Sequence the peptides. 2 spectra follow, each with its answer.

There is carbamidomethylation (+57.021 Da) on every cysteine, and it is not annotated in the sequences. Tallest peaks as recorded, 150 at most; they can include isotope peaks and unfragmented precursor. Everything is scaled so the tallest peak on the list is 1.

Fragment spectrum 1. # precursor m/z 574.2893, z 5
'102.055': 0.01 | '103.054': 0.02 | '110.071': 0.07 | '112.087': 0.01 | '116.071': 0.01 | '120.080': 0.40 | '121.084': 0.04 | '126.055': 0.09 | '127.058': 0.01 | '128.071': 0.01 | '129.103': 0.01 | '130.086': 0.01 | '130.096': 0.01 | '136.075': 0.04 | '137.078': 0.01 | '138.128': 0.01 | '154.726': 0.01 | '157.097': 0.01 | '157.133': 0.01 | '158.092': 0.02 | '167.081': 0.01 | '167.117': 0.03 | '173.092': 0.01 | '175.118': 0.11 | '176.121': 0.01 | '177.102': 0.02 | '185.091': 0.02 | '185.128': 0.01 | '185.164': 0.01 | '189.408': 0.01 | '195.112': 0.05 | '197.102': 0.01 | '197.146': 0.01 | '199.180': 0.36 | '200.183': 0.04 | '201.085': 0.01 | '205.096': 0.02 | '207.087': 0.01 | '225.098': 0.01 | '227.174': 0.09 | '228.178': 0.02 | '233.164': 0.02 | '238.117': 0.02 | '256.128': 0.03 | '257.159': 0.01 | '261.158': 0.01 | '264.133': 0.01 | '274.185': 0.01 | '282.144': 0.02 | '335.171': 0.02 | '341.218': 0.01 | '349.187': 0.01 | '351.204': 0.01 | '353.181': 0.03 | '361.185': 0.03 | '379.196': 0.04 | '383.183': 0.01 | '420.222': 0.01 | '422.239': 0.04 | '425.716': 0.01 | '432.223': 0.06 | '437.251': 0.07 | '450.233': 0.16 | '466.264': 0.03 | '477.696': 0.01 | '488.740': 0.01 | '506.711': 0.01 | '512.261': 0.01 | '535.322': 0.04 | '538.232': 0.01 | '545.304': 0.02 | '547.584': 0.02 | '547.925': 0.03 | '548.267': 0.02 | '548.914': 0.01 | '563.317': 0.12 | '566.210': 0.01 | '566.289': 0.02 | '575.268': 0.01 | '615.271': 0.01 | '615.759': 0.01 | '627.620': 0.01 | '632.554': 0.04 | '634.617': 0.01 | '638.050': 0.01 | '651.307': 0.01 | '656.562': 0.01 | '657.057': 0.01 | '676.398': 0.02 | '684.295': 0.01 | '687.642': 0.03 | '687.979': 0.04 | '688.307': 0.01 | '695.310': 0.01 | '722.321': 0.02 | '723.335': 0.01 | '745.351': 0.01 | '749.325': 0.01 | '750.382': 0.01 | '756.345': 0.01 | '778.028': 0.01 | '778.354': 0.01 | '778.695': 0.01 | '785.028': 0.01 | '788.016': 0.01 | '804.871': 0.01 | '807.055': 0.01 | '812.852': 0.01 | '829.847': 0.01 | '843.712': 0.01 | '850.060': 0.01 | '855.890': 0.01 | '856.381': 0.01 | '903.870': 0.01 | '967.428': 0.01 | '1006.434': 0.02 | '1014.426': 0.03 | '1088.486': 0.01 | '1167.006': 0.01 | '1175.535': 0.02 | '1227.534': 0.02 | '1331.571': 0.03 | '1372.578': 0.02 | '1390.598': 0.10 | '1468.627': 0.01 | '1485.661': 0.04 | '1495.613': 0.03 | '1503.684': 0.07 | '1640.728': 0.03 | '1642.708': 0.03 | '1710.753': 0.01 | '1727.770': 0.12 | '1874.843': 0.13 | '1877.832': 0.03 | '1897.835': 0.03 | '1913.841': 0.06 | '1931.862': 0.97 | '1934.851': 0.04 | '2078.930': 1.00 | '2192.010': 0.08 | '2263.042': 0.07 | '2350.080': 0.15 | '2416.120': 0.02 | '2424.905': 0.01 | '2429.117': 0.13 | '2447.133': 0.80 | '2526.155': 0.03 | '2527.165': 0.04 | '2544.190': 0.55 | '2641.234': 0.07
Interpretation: LIPPPSALFGFSHLYGGVPGGQAEYVR + a calcium ion in place of two protons (+37.947 Da) (site open)
Est. probability: 90%
Ions assigned:
175.118 y1
274.185 y2
437.251 y3
1014.426 y9
1227.534 y12
1390.598 y13
1503.684 y14
1640.728 y15
547.584 y15^3
1727.770 y16
1874.843 y17
1931.862 y18
2078.930 y19
2192.010 y20
2263.042 y21
2350.080 y22
1175.535 y22^2
2447.133 y23
2544.190 y24
2641.234 y25
227.174 b2
676.398 b7
158.092 y1-17
257.159 y2-17
420.222 y3-17
1372.578 y13-18
1485.661 y14-18
1710.753 y16-17
1913.841 y18-18
2429.117 y23-18
2526.155 y24-18
199.180 a2
129.103 int. GV-28
157.097 int. GV
157.133 int. AL-28
167.081 int. PS-18
167.117 int. PP-28
177.102 int. FG-28
185.091 int. PS
185.128 int. AL
195.112 int. PP
197.102 int. SH-28
205.096 int. FG
207.087 int. SH-18
225.098 int. SH
233.164 int. LF-28
238.117 int. PSA-18
256.128 int. PSA
261.158 int. LF
264.133 int. PPS-18
282.144 int. PPS
353.181 int. PPSA
379.196 int. PPPS
450.233 int. PPPSA
466.264 int. PPSAL
563.317 int. PPPSAL
110.071 imm H
112.087 imm R-17
120.080 imm F
136.075 imm Y
121.084 imm F iso1
137.078 imm Y iso1
176.121 y1 iso1
200.183 a2 iso1
228.178 b2 iso1
2527.165 y24-18 iso1

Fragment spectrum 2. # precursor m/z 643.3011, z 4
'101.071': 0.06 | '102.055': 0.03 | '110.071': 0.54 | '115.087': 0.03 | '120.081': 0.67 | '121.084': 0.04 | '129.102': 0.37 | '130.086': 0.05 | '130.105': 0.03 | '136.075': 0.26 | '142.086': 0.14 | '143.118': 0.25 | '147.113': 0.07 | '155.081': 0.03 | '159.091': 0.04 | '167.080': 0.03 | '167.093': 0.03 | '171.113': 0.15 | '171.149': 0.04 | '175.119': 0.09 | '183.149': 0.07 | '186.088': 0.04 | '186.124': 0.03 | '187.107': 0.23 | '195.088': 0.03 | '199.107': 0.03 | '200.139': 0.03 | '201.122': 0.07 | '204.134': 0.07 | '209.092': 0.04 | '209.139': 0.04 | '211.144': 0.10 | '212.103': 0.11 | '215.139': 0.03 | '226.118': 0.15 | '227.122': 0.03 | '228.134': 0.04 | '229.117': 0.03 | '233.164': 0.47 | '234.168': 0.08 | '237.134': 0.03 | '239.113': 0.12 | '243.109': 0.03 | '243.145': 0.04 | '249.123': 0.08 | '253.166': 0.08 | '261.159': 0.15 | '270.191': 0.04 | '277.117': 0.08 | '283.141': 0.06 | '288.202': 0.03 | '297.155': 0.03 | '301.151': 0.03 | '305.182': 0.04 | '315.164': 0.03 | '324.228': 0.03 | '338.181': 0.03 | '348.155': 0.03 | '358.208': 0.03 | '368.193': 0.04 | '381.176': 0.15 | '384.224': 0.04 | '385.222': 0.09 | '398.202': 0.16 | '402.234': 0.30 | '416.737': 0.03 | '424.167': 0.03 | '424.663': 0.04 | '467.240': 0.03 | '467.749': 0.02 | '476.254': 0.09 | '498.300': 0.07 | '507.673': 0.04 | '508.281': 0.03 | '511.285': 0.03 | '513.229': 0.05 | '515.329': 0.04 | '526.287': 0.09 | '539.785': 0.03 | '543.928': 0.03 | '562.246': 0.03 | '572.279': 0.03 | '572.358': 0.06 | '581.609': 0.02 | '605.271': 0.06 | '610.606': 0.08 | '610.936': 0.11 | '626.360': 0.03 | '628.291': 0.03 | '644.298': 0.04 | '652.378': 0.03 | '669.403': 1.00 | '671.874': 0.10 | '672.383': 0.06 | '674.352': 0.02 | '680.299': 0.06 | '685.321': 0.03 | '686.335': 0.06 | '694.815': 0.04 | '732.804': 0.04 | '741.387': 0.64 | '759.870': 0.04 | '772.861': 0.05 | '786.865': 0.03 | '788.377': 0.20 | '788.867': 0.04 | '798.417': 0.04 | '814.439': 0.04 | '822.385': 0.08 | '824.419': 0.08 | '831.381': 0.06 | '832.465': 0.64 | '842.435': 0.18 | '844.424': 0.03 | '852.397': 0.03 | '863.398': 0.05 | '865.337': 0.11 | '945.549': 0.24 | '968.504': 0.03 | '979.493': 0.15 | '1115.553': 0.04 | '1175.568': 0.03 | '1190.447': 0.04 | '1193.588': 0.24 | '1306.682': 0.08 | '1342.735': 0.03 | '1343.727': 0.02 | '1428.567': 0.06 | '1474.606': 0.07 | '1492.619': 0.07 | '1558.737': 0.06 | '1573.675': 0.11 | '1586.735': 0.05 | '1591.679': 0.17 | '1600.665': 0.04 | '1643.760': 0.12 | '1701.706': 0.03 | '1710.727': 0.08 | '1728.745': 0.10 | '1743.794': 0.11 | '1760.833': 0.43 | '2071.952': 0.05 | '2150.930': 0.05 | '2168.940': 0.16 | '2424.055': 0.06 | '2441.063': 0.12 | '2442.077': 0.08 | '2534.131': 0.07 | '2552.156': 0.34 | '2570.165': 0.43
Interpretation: LRDIQDTHVDLLGNDYFDPTGK, carrying a calcium ion in place of two protons (+37.947 Da) at an undetermined site
Est. probability: 90%
Ions assigned:
147.113 y1
204.134 y2
305.182 y3
402.234 y4
1492.619 y13
1591.679 y14
1728.745 y15
610.606 y16^3
270.191 b2
385.222 b3
498.300 b4
626.360 b5
741.387 b6
842.435 b7
979.493 b8
539.785 b9^2
1193.588 b10
1306.682 b11
1743.794 b15
685.321 b17^3
2168.940 b18
2424.055 b21
129.102 y1-18
130.086 y1-17
186.124 y2-18
187.107 y2-17
384.224 y4-18
680.299 y12-18^2
1474.606 y13-18
1573.675 y14-18
1710.727 y15-18
253.166 b2-17
368.193 b3-17
824.419 b7-18
1175.568 b10-18
863.398 b15-18^2
2150.930 b18-18
814.439 a7
2570.165 p
338.181 int. THV
101.071 imm Q
110.071 imm H
120.081 imm F
136.075 imm Y
121.084 imm F iso1
130.105 y1-18 iso1
610.936 y16^3 iso1

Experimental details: The digestion used trypsin. MS instrument: Q Exactive. Processing: isotope clusters collapsed and converted to charge 1; other peaks left as measured.